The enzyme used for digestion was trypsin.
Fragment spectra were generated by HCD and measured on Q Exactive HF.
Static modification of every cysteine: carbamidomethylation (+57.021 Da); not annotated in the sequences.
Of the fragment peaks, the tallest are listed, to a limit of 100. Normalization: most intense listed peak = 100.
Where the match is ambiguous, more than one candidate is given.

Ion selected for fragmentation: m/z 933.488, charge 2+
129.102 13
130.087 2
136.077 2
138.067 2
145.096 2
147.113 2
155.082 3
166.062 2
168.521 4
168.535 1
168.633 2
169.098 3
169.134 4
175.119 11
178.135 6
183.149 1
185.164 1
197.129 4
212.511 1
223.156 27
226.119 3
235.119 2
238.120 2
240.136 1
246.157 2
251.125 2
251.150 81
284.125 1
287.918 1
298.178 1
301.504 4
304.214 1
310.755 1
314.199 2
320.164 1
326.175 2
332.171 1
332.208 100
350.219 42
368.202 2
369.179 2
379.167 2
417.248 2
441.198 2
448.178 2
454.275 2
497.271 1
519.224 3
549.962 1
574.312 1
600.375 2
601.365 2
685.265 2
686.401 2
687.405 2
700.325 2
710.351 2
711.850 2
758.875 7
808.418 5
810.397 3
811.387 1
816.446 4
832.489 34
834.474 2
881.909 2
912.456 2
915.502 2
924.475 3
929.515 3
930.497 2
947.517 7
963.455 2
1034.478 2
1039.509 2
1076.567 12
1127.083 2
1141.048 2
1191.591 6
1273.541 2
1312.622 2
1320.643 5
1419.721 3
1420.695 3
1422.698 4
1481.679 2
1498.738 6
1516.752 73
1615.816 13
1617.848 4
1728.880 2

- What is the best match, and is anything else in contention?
  HLVPVEDEN[Deamidated]SSKLLER - very strong, 99%

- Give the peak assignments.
  b3-H2O: 332.208
b2: 251.150
y13: 1516.752
b3: 350.219
y7: 832.489
a2: 223.156
y14: 1615.816
y9: 1076.567
y1: 175.119
y8: 947.517
y13++: 758.875
y13-H2O: 1498.738
y10: 1191.591
y14++: 808.418
y11: 1320.643
internal-VP-CO: 169.134
internal-VP: 197.129
y8-H2O: 929.515
prec-H2O++: 924.475
b9: 1034.478
internal-PVEDEN[Deamidated]: 685.265
y15: 1728.880
y8-NH3: 930.497
internal-PVED: 441.198
y3: 417.248
y12++: 710.351

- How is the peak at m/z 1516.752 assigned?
  For m/z 1516.752, the assignment is y13: the last 13 residues (PVEDENSSKLLER), charge 1+.